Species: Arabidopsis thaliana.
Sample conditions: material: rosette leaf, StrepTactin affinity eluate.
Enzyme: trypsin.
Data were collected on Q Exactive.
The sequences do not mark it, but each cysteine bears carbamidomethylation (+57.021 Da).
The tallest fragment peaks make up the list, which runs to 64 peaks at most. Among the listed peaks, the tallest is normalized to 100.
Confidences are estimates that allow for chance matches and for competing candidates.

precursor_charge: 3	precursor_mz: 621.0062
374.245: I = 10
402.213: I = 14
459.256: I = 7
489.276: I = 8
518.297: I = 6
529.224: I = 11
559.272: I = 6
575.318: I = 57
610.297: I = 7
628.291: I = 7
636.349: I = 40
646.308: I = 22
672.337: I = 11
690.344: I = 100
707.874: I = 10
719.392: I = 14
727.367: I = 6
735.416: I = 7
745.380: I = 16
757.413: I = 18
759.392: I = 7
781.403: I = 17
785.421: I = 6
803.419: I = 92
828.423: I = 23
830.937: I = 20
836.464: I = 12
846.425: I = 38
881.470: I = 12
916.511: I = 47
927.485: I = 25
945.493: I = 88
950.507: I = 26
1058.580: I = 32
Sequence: VTVSKDDTVILDGAGDKK
Probability: 0.99
Mods: none; Molecular formula: C79H137N21O30; Theoretical neutral mass: 1859.9840 Da; Explained intensity: 75%; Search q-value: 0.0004; Stretches of unproven order: S4-D7, G15-K18
Annotation: 402.213 -> y8++; 518.297 -> y5; 575.318 -> y6; 672.337 -> y7-H2O; 690.344 -> y7; 707.874 -> b14++; 727.367 -> b7-H2O; 745.380 -> b7; 781.403 -> y15++; 785.421 -> y8-H2O; 803.419 -> y8; 828.423 -> b8-H2O; 830.937 -> y16++; 846.425 -> b8; 881.470 -> y17++; 916.511 -> y9; 927.485 -> b9-H2O; 945.493 -> b9; 1058.580 -> b10